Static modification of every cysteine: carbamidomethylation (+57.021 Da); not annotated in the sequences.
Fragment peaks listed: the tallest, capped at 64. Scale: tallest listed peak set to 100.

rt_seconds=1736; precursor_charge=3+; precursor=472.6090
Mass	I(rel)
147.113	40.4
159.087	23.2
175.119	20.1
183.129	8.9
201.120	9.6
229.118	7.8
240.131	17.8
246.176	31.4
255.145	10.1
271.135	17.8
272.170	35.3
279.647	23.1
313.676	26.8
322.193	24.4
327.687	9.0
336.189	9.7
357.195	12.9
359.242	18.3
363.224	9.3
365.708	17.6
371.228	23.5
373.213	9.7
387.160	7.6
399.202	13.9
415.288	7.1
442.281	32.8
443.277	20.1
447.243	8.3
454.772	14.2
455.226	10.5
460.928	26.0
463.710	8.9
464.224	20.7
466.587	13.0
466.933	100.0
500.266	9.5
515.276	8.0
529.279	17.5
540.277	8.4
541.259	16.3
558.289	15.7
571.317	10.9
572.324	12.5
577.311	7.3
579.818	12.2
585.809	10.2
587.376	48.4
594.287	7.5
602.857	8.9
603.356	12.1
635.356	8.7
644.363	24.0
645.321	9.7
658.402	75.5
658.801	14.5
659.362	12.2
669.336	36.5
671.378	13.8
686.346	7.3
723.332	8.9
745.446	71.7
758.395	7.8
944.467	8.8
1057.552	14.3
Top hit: KEKGDLSADLLVK (99%)
Modified residues: none; Calculated mass: 1414.8031 Da; Precursor mass error: +1.4 ppm; Matched intensity: 41%; Bond coverage: 8 of 12; Taxon: Toxoplasma gondii; Measured neutral mass: 1414.805 Da; Stretches of unproven order: E2-D5, L11-V12
Interpreted peaks: [(466.93, "p-NH3³⁺"), (745.45, "y7"), (587.38, "y5"), (147.11, "y1"), (644.36, "y12²⁺"), (279.65, "b5²⁺"), (464.22, "b9-NH3²⁺"), (240.13, "b2-H2O"), (271.14, "b5-NH3²⁺"), (529.28, "b10²⁺"), (541.26, "b5-NH3"), (558.29, "b5"), (1057.55, "b10"), (671.38, "b6"), (336.19, "b6²⁺"), (944.47, "b9"), (635.36, "b12²⁺"), (540.28, "b5-H2O"), (229.12, "internal DL"), (758.40, "b7"), (577.31, "b11-NH3²⁺")]

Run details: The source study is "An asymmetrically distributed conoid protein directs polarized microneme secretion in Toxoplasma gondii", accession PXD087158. The specimen is from Toxoplasma gondii ME49. Sample conditions: extract: streptavidin enrichment of biotinylated proteins, in-gel tryptic digest. Enzyme: trypsin.